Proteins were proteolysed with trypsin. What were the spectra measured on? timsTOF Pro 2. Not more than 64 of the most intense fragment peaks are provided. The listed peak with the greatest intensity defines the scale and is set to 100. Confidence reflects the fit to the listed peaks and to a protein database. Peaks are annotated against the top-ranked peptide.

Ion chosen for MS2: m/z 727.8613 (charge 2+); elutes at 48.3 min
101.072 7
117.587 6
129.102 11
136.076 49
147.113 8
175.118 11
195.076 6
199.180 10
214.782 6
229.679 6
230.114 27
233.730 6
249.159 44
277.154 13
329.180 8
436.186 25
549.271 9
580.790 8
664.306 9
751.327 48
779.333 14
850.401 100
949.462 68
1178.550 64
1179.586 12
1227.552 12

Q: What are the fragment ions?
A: 147.113: y1 +K, 436.186: y3 +C[+57.0215]E, 549.271: y4 +L, 664.306: y5 +D, 751.327: y6 +S, 850.401: y7 +V, 949.462: y8 +V, 1178.550: y10 +TQ, 277.154: b2 +IY, 1179.586: b10, 129.102: y1-18, 580.790: y10-18^2+, 249.159: a2, 230.114: int TQ, 329.180: int TQV, 101.072: imm(Q), 136.076: imm(Y)

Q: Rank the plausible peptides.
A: {"IYTQVVSDLC[+57.0215]EK": "99%"}